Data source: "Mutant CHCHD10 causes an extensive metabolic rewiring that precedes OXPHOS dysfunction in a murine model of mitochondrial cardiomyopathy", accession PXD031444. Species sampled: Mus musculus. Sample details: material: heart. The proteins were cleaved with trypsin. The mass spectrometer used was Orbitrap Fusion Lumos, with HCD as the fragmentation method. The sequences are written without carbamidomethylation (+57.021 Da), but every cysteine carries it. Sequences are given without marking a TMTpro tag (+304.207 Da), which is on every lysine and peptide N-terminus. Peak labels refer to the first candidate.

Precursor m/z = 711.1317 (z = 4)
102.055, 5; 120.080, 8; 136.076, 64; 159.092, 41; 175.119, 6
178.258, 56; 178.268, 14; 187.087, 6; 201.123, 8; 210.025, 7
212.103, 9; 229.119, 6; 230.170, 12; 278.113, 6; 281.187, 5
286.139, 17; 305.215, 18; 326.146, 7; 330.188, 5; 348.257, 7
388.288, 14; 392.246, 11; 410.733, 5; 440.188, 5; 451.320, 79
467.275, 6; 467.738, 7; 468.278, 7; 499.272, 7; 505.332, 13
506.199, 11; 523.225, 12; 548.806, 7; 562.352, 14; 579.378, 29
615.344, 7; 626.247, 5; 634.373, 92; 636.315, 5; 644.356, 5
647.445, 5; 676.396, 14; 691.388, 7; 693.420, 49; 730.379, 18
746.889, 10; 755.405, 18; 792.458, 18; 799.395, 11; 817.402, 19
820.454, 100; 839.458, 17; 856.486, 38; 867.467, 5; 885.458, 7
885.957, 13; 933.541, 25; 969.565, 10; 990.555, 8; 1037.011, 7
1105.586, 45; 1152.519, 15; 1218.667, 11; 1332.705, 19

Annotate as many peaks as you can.
820.454 -> b4+, 634.373 -> b3+, 451.320 -> y1+, 136.076 -> imm Y, 693.420 -> y3+, 1105.586 -> b7+, 159.092 -> imm W, 856.486 -> y4+, 579.378 -> y2+, 933.541 -> b5+, 1332.705 -> b9+, 792.458 -> a4+, 755.405 -> y11++, 305.215 -> tag ion, 286.139 -> internal IGD, 839.458 -> y4-NH3+, 676.396 -> y3-NH3+, 562.352 -> y2-NH3+, 505.332 -> b2+, 392.246 -> b1+, 1218.667 -> b8+, 746.889 -> y11-NH3++, 969.565 -> y5+, 212.103 -> internal NP, 201.123 -> internal DI-CO, 990.555 -> b6+, 326.146 -> internal NPN, 278.113 -> internal YN, 229.119 -> internal DI, 440.188 -> internal NPNN, 102.055 -> imm E

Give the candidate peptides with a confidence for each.
SLEWIGDINPNNGGTIYNQK
Reliability: confident, 99%

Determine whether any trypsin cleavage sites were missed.
Count: 0.

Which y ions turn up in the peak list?
y1, y2, y3, y4, y5 and y11.

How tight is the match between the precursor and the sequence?
Calculation gives m/z 711.1311, hence an error of +0.8 ppm.

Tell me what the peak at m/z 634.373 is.
m/z 634.373 is assigned as b3+, that is, the first 3 residues (SLE), charge 1+.